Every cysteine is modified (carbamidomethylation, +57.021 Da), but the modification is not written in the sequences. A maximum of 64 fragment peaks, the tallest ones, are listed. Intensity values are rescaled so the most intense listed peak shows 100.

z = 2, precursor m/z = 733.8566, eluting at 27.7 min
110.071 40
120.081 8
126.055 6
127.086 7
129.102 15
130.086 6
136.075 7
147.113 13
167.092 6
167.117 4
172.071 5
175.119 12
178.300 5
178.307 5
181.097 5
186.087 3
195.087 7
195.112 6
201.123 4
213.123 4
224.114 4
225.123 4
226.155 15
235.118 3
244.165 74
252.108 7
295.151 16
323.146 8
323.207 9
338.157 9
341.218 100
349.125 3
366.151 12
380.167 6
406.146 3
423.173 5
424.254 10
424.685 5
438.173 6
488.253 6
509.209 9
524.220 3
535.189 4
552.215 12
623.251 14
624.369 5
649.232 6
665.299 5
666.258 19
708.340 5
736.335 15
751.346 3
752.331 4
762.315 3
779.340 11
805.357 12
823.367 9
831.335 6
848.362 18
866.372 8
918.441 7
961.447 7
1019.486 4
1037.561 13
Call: [Carbamyl]-AGGHGENISIM[Oxidation]PPK (probable, 85%)
Elemental formula: C61H99N19O21S
Calculated mass: 1465.6984 Da
Mass error: +0.2 ppm
Bond coverage: 11 of 13
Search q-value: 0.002
From protein: RRM domain-containing protein (O3P69_016372, A0AAW0TDX0)
Observed mass: 1465.699 Da
Residues the ladder does not order: A1-G2, G3-H4
Peaks accounted for: 341.218 -> y3; 244.165 -> y2; 110.071 -> imm(H); 666.258 -> b7; 848.362 -> b9-18; 129.102 -> y1-18; 226.155 -> y2-18; 147.113 -> y1; 1037.561 -> y10-64; 366.151 -> b4; 552.215 -> b6; 779.340 -> b8; 424.254 -> y4-64; 323.207 -> y3-18; 338.157 -> a4; 866.372 -> b9; 961.447 -> b10-18; 252.108 -> GGH internal; 195.087 -> GH internal; 649.232 -> b7-17; 438.173 -> HGEN internal; 167.092 -> GH-28 internal; 488.253 -> y4; 195.112 -> PP internal; 130.086 -> y1-17; 423.173 -> b5; 424.685 -> b9-18^2+; 172.071 -> b2; 624.369 -> y6-64; 201.123 -> IS internal; 167.117 -> PP-28 internal; 762.315 -> b8-17; 524.220 -> a6; 751.346 -> a8

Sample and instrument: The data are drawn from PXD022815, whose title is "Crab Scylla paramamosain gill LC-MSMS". Taxon: Scylla paramamosain. Label-free proteomics of mud crab gills to study responses to low (5 ppt) and high (33 ppt) salinity compared with 25 ppt control, after 6 hours and 10 days of exposure. Three individuals per group were sampled. Digested with trypsin. The instrument was Orbitrap Fusion Lumos, and the fragmentation method was HCD.